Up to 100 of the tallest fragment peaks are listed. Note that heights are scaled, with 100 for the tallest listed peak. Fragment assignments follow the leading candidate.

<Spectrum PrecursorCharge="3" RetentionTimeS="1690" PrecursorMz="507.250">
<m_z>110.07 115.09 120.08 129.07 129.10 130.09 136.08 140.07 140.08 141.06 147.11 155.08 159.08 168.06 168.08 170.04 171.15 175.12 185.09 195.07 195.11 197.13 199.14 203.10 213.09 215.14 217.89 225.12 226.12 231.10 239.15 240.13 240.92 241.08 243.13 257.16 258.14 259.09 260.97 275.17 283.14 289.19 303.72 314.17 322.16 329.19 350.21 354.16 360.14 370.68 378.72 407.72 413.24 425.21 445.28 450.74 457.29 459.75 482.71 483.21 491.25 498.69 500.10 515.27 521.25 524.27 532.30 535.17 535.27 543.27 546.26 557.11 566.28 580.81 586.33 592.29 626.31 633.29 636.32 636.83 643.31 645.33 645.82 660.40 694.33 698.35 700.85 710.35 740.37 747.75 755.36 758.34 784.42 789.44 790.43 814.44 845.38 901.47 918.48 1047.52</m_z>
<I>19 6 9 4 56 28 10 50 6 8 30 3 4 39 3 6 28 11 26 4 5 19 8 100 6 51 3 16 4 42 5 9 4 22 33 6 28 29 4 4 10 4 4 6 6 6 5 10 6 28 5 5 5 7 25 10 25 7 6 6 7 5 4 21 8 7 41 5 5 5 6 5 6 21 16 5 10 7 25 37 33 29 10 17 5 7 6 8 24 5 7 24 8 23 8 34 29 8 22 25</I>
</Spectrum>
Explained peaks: 129.10 is y1-H2O, 130.09 is y1-NH3, 147.11 is y1, 203.10 is a2, 213.09 is b2-H2O, 231.10 is b2, 257.16 is y2-H2O, 258.14 is y2-NH3, 275.17 is y2, 360.14 is b3, 445.28 is y4, 450.74 is y8-H2O++, 459.75 is y8++, 515.27 is y9-H2O++, 524.27 is y9++, 532.30 is y5, 580.81 is y10++, 636.32 is y11-H2O++, 636.83 is y11-NH3++, 645.33 is y11++, 660.40 is y6, 700.85 is y12-H2O++, 789.44 is y7, 901.47 is y8-NH3, 918.48 is y8, 1047.52 is y9
Match: TEELEEEKSGLQK [0.99]
Mods: none | Calculated mass: 1518.7413 Da | Share of listed intensity explained: 42% | Organism: Homo sapiens | Residues whose order the peaks leave open: T1-E2, G10-L11

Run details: The sample was sourced from Homo sapiens. Fragmentation | HCD.